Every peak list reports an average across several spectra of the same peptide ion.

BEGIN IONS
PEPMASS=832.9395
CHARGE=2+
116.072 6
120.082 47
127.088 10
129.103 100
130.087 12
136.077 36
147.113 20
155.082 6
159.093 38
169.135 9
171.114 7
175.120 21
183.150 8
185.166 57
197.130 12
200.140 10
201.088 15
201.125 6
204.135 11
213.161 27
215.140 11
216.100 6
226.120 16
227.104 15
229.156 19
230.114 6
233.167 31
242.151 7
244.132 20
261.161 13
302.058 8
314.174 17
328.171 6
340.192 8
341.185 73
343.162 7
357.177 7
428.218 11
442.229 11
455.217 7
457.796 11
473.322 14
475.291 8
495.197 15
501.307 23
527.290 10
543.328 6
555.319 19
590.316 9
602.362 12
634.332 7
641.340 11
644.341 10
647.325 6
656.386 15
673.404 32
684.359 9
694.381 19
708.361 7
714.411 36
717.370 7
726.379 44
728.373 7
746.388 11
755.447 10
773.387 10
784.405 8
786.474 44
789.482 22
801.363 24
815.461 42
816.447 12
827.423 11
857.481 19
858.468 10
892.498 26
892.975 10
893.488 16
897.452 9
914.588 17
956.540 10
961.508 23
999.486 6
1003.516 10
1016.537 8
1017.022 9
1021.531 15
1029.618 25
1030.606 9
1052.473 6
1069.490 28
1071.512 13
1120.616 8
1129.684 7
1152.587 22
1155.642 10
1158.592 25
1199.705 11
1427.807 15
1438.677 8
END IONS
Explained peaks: y1 147.113 | y5 501.307 | y8 892.498 | y9 1021.531 | y10 1152.587 | b2 201.088 | b3 314.174 | b6 644.341 | b7 773.387 | y1-H2O 129.103 | y1-NH3 130.087 | y9-H2O 1003.516 | b9-H2O 999.486 | imm(F) 120.082 | y8 iso1 893.488
Suggested sequence: AELAKMEPFFPSGLK
How sure: highly likely
PTMs: none
Chemical formula: C78H121N17O21S
Theoretical neutral mass: 1663.8644 Da
Matched intensity: 21%
Cleavages seen: 7 of 14
Stretches of unproven order: A1-E2, A4-K5, P8-F10, P11-L14

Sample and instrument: Sample source (organism): Escherichia coli. Fragmentation technique: HCD.